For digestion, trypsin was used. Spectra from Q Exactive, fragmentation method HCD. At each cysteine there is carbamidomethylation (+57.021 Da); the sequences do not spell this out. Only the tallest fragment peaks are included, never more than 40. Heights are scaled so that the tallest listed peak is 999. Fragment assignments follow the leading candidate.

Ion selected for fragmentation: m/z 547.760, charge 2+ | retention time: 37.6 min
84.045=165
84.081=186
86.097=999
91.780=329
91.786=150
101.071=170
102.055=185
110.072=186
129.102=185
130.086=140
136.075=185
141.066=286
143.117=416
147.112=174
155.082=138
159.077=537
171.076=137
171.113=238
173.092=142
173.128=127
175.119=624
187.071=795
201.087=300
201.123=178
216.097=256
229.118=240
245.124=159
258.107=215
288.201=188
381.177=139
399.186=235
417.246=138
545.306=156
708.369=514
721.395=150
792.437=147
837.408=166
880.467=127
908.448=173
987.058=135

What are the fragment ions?
175.119 [y1], 288.201 [y2], 417.246 [y3], 545.306 [y4], 708.369 [y5], 837.408 [y6], 908.448 [y7], 187.071 [b2], 258.107 [b3], 159.077 [a2], 173.092 [int. EA-CO], 201.087 [int. EA], 84.045 [imm. E-H2O], 86.097 [imm. L/I], 101.071 [imm. Q], 102.055 [imm. E], 136.075 [imm. Y]

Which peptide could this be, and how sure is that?
#1 GEAEYQEIR (confidence 99%)

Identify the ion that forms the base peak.
The peak at m/z 86.097 is assigned to imm. L/I, which represents the immonium ion of leucine or isoleucine.